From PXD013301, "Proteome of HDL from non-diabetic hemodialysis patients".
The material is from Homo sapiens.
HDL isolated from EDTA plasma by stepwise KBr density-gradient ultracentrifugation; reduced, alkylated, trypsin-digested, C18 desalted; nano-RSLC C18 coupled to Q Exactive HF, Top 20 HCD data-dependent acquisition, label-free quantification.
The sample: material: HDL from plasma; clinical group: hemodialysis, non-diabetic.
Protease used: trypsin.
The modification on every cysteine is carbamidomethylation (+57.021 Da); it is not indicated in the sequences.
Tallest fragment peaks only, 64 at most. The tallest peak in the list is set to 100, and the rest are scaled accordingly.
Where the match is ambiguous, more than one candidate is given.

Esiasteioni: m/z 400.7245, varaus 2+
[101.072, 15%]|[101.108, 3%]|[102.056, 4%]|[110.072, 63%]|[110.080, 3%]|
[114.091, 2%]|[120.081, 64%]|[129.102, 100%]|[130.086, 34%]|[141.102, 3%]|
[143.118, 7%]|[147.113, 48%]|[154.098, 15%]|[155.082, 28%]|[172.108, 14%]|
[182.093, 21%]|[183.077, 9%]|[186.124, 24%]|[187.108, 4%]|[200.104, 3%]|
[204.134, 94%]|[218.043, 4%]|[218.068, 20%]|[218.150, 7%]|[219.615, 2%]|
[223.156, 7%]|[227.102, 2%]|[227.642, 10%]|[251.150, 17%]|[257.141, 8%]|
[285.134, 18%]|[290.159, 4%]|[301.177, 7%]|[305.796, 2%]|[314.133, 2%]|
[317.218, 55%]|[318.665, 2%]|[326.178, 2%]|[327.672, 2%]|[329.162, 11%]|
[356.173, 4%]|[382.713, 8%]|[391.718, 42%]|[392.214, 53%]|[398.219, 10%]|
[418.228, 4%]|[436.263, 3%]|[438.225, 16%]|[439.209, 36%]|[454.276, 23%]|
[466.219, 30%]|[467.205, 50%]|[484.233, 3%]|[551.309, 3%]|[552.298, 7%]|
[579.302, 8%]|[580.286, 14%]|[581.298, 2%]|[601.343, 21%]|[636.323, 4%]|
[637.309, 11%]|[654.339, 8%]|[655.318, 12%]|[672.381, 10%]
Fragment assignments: 147.113 y1 +K | 204.134 y2 +G | 317.218 y3 +L | 454.276 y4 +H | 227.642 y4++ | 601.343 y5 +F | 301.177 y5++ | 672.381 y6 +A | 200.104 b2 +QA | 484.233 b4 +FH | 654.339 b6 +LG | 327.672 b6++ | 129.102 y1-H2O | 130.086 y1-NH3 | 186.124 y2-H2O | 187.108 y2-NH3 | 436.263 y4-H2O | 182.093 b2-H2O | 183.077 b2-NH3 | 329.162 b3-H2O | 466.219 b4-H2O | 467.205 b4-NH3 | 579.302 b5-H2O | 580.286 b5-NH3 | 290.159 b5-H2O++ | 636.323 b6-H2O | 637.309 b6-NH3 | 318.665 b6-H2O++ | 101.072 a1 | 172.108 a2 | 391.718 p-H2O++ | 392.214 p-NH3++ | 223.156 internal-HL-CO | 251.150 internal-HL | 257.141 internal-FH-CO | 285.134 internal-FH | 356.173 internal-AFH | 398.219 internal-FHL | 101.108 imm K | 110.072 imm H | 120.081 imm F
Candidates:
#1 QAFHLGK | 0.99
Explained intensity: 83%
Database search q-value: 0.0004
Source protein: Apolipoprotein D (APOD, P05090)
Position in protein: 21-27
Organism: Homo sapiens
Neutral mass: 799.434 Da
Residues the ladder does not order: none